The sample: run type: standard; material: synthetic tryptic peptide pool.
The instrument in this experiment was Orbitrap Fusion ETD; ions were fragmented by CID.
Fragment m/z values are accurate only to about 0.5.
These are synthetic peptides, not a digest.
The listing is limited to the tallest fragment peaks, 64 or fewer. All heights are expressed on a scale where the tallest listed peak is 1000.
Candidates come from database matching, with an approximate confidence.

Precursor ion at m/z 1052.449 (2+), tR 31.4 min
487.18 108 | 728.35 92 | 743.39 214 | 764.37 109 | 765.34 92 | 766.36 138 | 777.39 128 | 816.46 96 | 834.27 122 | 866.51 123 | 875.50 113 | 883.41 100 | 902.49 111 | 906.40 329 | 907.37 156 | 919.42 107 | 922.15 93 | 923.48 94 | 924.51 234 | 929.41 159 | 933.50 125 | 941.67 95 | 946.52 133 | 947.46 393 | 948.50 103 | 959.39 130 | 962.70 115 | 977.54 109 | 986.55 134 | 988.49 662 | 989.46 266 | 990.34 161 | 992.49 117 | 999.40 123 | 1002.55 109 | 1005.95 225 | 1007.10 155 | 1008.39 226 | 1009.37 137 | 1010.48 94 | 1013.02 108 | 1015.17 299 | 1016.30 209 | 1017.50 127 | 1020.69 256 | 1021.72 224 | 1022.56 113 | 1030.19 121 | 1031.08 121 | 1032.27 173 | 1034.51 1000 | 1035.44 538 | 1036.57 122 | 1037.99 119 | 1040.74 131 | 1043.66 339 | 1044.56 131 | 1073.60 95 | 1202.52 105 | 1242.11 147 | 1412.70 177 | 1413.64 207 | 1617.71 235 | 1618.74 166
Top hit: VSEDTC(cam)PLNVHSYDPQGEG, probability 0.99
Modifications: carbamidomethylation on C6
Formula: C87H130N24O35S
Calculated mass: 2102.8851 Da
Explained intensity: 20%
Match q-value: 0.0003
Fragment ions:
y5 487.18
y8-H2O 834.27
b8 902.49
y17 2+ 959.39
a9 988.49
b9-NH3 999.40
parent-H2O 2+ 1043.66
y11 1202.52
y13 1412.70
b14 1617.71
b14 iso1 1618.74